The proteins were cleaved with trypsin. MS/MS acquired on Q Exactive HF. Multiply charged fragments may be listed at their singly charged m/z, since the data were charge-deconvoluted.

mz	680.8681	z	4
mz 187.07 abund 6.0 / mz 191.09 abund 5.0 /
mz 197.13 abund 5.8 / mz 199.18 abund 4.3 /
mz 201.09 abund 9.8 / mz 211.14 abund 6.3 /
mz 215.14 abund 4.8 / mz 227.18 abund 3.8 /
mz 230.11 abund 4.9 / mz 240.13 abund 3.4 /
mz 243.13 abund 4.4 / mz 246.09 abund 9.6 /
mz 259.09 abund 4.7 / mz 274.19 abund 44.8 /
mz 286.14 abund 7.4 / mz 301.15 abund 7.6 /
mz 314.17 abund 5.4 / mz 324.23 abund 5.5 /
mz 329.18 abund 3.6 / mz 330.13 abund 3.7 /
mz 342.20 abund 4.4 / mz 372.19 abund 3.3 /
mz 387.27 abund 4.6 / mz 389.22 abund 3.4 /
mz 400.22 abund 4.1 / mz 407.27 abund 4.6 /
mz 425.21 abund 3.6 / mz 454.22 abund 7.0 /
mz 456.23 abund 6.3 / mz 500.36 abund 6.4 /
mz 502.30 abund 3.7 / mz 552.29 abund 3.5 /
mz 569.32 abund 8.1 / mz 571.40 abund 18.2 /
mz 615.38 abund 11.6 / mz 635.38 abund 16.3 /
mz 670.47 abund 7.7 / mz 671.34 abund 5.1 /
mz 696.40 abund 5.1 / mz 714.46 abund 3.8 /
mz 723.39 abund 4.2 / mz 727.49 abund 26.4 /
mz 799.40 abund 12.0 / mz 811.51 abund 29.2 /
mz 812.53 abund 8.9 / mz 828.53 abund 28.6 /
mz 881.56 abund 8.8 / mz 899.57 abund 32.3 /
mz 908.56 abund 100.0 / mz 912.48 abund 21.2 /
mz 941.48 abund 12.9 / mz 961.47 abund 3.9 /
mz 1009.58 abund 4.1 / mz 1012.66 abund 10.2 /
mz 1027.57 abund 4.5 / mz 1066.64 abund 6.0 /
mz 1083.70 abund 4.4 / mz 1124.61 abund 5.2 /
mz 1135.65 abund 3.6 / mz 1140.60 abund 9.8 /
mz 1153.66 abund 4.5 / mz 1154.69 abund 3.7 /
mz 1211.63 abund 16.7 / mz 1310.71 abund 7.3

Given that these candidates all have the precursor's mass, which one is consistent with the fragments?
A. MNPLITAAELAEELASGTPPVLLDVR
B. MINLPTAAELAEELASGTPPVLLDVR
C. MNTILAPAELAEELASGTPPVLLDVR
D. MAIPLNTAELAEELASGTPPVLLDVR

Answer A: MNPLITAAELAEELASGTPPVLLDVR. b and y ion matches: 13 for A, 11 for B, 11 for C and 10 for D.

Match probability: 99%
Peak labels:
internal PV	197.13
internal LI-CO	199.18
internal AE	201.09
internal PL	211.14
internal IT	215.14
internal LI	227.18
internal EL	243.13
b2	246.09
internal EE	259.09
y2	274.19
internal AEL	314.17
internal PLI	324.23
internal LASG	329.18
internal AEE	330.13
internal LLD	342.20
y3-NH3	372.19
y3	389.22
internal PPVL	407.27
b4	456.23
y4	502.30
b5-NH3	552.29
b5	569.32
y5	615.38
internal PPVLLD	635.38
y6	714.46
b7-H2O	723.39
y7	811.51
y8	908.56
b9	941.48
y10	1066.64
y22-NH3^2	1124.61
y11-H2O	1135.65
y11	1153.66